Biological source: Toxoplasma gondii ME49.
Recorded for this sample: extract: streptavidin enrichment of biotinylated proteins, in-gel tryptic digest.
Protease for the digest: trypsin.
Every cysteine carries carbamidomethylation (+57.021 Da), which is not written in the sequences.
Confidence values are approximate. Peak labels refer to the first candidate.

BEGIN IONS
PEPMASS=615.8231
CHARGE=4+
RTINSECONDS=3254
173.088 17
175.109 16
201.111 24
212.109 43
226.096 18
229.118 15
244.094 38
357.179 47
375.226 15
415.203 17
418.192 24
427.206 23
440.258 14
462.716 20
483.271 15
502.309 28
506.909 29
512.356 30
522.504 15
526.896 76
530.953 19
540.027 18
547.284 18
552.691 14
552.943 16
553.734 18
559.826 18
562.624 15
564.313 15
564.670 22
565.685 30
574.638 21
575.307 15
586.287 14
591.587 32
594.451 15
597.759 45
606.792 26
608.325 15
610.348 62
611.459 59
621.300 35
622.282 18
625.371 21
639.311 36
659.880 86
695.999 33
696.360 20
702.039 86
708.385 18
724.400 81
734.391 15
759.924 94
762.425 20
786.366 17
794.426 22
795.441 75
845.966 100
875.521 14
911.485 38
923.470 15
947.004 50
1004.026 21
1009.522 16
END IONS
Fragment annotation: 625.37: y_5; 875.52: y_7; 502.31: y_8^2+; 559.83: y_9^2+; 610.35: y_10^2+; 659.88: y_11^2+; 440.26: y_11^3+; 724.40: y_12^2+; 483.27: y_12^3+; 759.92: y_13^2+; 795.44: y_14^2+; 845.97: y_15^2+; 564.31: y_15^3+; 911.49: y_16^2+; 947.00: y_17^2+; 1004.03: y_18^2+; 702.04: y_19^3+; 244.09: b_2; 357.18: b_3; 639.31: b_6; 621.30: b_6-H2O; 622.28: b_6-NH3; 229.12: internal DL
Best candidate: QDLPNAMTAAEVTDKLHLHSIR
Estimated probability: 99%
Also possible: none close
Mass error: +1.7 ppm | Share of listed intensity explained: 51% | Bond coverage: 15 of 21 | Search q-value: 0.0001 | Protein match: ADP ribosylation factor ARF1 (ARF1, S8GTP2) | Position in protein: 499-520 | Taxon: Toxoplasma gondii